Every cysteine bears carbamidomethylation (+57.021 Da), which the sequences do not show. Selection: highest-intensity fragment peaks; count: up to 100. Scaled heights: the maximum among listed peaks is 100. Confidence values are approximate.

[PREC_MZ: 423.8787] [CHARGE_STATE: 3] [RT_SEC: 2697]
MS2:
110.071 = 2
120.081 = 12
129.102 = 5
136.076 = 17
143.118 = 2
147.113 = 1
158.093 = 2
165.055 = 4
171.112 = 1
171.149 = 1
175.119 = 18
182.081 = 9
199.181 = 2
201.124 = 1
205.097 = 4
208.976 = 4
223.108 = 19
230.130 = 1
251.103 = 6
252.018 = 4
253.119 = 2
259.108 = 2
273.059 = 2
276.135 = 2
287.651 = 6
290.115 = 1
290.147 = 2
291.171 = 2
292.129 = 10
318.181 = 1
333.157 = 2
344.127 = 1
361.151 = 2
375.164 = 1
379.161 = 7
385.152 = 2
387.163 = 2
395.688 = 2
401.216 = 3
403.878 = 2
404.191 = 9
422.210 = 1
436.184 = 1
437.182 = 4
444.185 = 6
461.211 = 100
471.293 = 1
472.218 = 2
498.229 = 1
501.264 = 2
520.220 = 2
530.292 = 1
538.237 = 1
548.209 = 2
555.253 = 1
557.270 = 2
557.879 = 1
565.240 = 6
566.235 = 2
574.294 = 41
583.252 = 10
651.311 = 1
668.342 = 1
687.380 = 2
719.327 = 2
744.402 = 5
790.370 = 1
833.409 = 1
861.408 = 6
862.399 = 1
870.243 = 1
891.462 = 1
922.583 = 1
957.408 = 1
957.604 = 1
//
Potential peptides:
- SYQFGIIGNDR - 0.99
Modified residues: none
Formula: C56H84N16O18
Calculated monoisotopic mass: 1268.6149 Da
Precursor error: -0.5 ppm
Bond coverage: 9 of 10
Protein: 182 kDa tankyrase-1-binding protein (TNKS1BP1, Q9C0C2)
Position in protein: 1121-1131
Species: Homo sapiens
Measured neutral mass: 1268.614 Da
Peak assignments:
imm F: 120.081
imm Y: 136.076
int(GI-CO): 143.118
y1-NH3: 158.093
int(GI): 171.112
y1: 175.119
int(FG): 205.097
a2: 223.108
b2: 251.103
int(QF): 276.135
y5(2+): 287.651
y2: 290.147
int(YQ): 292.129
int(FGI): 318.181
int(QFG): 333.157
b3-H2O: 361.151
b3: 379.161
y3-NH3: 387.163
y3: 404.191
y4-NH3: 444.185
y4: 461.211
y9-H2O(2+): 501.264
a5: 555.253
y5-NH3: 557.270
b5-H2O: 565.240
y5: 574.294
b5: 583.252
y6: 687.380
y7: 744.402
y8: 891.462

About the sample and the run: Organism of origin: Homo sapiens. The enzyme used for digestion was trypsin. Fragmented by HCD.